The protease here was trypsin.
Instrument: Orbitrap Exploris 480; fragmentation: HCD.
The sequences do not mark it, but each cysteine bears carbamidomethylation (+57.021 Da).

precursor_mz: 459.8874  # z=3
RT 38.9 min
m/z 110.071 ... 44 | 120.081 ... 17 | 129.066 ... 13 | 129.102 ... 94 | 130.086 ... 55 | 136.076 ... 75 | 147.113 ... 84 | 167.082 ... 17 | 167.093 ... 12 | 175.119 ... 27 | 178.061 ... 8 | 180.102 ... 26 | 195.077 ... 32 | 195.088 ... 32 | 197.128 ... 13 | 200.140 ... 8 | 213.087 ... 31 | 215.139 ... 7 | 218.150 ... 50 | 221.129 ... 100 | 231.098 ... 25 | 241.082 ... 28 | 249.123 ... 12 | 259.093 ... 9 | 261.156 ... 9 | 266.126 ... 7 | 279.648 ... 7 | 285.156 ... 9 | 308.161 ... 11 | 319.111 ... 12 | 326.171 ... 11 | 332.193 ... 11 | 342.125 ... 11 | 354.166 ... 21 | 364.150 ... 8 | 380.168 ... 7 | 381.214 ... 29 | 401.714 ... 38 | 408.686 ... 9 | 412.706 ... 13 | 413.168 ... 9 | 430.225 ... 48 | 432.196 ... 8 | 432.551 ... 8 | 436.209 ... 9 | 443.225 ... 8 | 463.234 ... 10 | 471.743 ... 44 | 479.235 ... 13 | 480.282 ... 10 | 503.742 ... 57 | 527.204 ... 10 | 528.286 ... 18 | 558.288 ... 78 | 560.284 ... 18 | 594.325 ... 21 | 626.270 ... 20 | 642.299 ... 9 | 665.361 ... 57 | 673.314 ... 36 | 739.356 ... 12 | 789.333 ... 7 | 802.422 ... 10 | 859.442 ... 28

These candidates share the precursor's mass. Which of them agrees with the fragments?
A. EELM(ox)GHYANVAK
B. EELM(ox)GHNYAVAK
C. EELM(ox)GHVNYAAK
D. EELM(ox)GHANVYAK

Which one? D, EELM(ox)GHANVYAK. Per candidate, the matched b and y ions number 10 for A, 10 for B, 10 for C and 13 for D.

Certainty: 0.99
Fragment annotation: 110.071 imm H | 129.102 y1-H2O | 130.086 y1-NH3 | 136.076 imm Y | 147.113 y1 | 167.093 int GH-CO | 195.088 int GH | 200.140 y2-H2O | 218.150 y2 | 231.098 a2 | 241.082 b2-H2O | 259.093 b2 | 266.126 int GHA | 285.156 int ANV | 342.125 int M(ox)GH | 354.166 b3-H2O | 380.168 int GHAN | 381.214 y3 | 401.714 y7++ | 430.225 y8++ | 471.743 y9-CH4SO++ | 480.282 y4 | 503.742 y9++ | 528.286 y10-CH4SO++ | 560.284 y10++ | 594.325 y5 | 665.361 y6 | 802.422 y7 | 859.442 y8